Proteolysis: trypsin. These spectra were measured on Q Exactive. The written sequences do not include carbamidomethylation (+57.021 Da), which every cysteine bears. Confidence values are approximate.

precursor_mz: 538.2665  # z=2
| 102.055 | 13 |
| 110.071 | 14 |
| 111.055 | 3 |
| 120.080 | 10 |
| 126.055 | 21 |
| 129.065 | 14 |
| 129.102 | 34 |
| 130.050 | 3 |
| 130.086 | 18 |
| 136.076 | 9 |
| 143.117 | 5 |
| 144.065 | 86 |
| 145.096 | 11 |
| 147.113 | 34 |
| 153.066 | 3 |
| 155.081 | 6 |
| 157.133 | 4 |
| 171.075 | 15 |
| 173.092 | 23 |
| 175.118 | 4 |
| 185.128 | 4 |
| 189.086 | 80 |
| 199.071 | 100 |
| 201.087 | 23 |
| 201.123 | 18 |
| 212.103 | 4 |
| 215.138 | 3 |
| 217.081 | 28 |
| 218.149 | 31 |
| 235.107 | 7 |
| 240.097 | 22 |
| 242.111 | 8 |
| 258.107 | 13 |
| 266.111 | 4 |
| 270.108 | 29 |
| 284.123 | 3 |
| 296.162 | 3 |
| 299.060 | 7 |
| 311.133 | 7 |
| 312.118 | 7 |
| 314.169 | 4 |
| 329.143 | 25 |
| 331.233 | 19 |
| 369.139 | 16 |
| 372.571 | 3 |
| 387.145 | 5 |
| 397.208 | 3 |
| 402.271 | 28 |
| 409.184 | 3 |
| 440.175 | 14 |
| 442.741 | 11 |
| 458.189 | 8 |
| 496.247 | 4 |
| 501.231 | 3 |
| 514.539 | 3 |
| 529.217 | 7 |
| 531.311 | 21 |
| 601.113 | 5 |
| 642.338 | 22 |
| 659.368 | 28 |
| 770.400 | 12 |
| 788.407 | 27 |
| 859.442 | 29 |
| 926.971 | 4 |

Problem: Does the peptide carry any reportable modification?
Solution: No.

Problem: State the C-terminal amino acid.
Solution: The residue is lysine (K).

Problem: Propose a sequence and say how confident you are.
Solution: DTAEQEALAK
Assignment confidence: 99%

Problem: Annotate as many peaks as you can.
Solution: y1 +K = 147.113, y2 +A = 218.149, y3 +L = 331.233, y4 +A = 402.271, y5 +E = 531.311, y6 +Q = 659.368, y7 +E = 788.407, y8 +A = 859.442, b2 +DT = 217.081, y1-18 = 129.102, y1-17 = 130.086, y2-17 = 201.123, y6-17 = 642.338, y7-18 = 770.400, b2-18 = 199.071, b3-18 = 270.108, a2 = 189.086, internal TA-28 = 145.096, internal TA-18 = 155.081, internal AL-28 = 157.133, internal TA = 173.092, internal AL = 185.128, internal AE = 201.087, internal EQ-18 = 240.097, internal EQ = 258.107, internal EAL-18 = 296.162, internal AEQ-18 = 311.133, internal EAL = 314.169, internal AEQ = 329.143, internal AEQE = 458.189, Imm-E = 102.055

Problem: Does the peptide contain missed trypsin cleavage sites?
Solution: Missed sites: 0.

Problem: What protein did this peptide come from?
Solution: Phosphoglycerate kinase (pgk, A0AA87NM70, Treponema medium), residues 145 to 154.

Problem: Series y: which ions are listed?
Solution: y1, y2, y3, y4, y5, y6, y7 and y8.

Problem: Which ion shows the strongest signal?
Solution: The ion b2-18 accounts for m/z 199.071: the first 2 residues (DT), charge 1+ after loss of water.